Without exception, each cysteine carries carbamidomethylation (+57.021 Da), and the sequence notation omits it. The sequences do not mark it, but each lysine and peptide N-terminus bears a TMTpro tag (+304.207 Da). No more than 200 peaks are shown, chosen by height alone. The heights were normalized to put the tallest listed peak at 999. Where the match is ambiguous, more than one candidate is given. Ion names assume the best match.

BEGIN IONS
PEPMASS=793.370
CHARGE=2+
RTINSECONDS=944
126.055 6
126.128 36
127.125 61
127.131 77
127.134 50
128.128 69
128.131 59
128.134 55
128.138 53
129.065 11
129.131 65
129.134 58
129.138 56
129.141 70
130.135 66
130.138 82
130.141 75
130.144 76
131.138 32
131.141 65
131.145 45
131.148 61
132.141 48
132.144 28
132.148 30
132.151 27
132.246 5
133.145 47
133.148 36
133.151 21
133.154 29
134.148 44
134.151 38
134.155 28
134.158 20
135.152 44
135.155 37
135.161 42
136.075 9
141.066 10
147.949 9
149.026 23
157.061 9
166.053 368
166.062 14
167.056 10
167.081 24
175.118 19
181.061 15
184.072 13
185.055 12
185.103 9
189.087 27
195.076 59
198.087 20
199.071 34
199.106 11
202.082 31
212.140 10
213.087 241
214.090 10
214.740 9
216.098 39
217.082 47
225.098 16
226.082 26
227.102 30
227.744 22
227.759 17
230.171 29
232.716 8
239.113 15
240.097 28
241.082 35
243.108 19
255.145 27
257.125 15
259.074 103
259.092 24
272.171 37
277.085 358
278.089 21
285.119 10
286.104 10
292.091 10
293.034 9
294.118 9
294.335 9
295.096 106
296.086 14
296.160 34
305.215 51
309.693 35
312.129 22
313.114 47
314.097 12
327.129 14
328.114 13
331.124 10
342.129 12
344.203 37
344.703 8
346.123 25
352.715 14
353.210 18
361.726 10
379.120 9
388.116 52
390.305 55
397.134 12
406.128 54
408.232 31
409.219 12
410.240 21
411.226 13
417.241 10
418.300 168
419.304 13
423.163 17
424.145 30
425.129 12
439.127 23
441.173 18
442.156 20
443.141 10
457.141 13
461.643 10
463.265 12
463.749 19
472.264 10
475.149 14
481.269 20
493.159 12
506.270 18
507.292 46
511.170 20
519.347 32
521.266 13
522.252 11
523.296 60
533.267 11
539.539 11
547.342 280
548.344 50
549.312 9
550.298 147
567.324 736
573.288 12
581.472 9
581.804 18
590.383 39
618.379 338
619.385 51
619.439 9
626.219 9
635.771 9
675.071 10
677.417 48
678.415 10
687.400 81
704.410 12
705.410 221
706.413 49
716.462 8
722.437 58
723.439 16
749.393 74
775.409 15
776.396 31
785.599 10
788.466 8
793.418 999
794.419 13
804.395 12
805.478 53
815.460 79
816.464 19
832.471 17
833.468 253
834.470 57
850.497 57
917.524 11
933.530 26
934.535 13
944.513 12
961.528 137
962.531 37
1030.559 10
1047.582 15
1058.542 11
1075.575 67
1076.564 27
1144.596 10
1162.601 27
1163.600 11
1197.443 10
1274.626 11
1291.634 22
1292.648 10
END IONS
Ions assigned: 166.053 [y1], 295.096 [y2], 511.170 [y4], 418.300 [b1], 547.342 [b2], 618.379 [b3], 705.410 [b4], 833.468 [b5], 961.528 [b6], 1075.575 [b7], 1162.601 [b8], 1291.634 [b9], 277.085 [y2-H2O], 406.128 [y3-H2O], 493.159 [y4-H2O], 687.400 [b4-H2O], 815.460 [b5-H2O], 1058.542 [b7-NH3], 1144.596 [b8-H2O], 1274.626 [b9-NH3], 390.305 [a1], 519.347 [a2], 590.383 [a3], 677.417 [a4], 805.478 [a5], 933.530 [a6], 1047.582 [a7], 184.072 [int. NS-H2O], 189.087 [int. SE-CO], 198.087 [int. SQ-H2O], 199.071 [int. SE-H2O], 202.082 [int. NS], 216.098 [int. SQ], 217.082 [int. SE], 241.082 [int. EE-H2O], 243.108 [int. QN], 257.125 [int. QQ], 259.092 [int. EE], 313.114 [int. NSE-H2O], 328.114 [int. SEE-H2O], 331.124 [int. NSE], 346.123 [int. SEE], 305.215 [whole tag], 126.128 [tag reporter], 127.125 [tag reporter], 127.131 [tag reporter], 127.134 [tag reporter], 128.128 [tag reporter], 128.131 [tag reporter], 128.134 [tag reporter], 128.138 [tag reporter], 129.131 [tag reporter], 129.134 [tag reporter], 129.138 [tag reporter], 129.141 [tag reporter], 130.135 [tag reporter], 130.138 [tag reporter], 130.141 [tag reporter], 130.144 [tag reporter], 131.138 [tag reporter], 131.141 [tag reporter], 131.145 [tag reporter], 131.148 [tag reporter], 132.141 [tag reporter], 132.144 [tag reporter], 132.148 [tag reporter], 132.151 [tag reporter], 133.145 [tag reporter], 133.148 [tag reporter], 133.151 [tag reporter], 133.154 [tag reporter], 134.148 [tag reporter], 134.151 [tag reporter], 134.155 [tag reporter], 134.158 [tag reporter], 135.152 [tag reporter], 135.155 [tag reporter], 135.161 [tag reporter], 167.056 [y1 M+1], 278.089 [y2-H2O M+1], 419.304 [b1 M+1], 548.344 [b2 M+1], 619.385 [b3 M+1], 678.415 [a4 M+1], 706.413 [b4 M+1], 816.464 [b5-H2O M+1], 834.470 [b5 M+1], 934.535 [a6 M+1], 962.531 [b6 M+1], 1163.600 [b8 M+1], 1292.648 [b9 M+1]
Interpretation: LEASQQNSEEM[Oxidation] - near certain
Mods: oxidation on M11
Elemental formula: C57[13C]7H105N15[15N]2O27S
Calculated monoisotopic mass: 1584.7262 Da
Bond coverage: 10 of 10
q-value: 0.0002
From protein: B-cell CLL/lymphoma 7 protein family member A (BCL7A, Q4VC05)
Organism: Homo sapiens

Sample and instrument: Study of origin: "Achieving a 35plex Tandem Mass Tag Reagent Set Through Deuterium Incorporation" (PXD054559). Biological source: Homo sapiens. Sample conditions: material: cells. Protease for the digest: trypsin. Fragmentation type: HCD.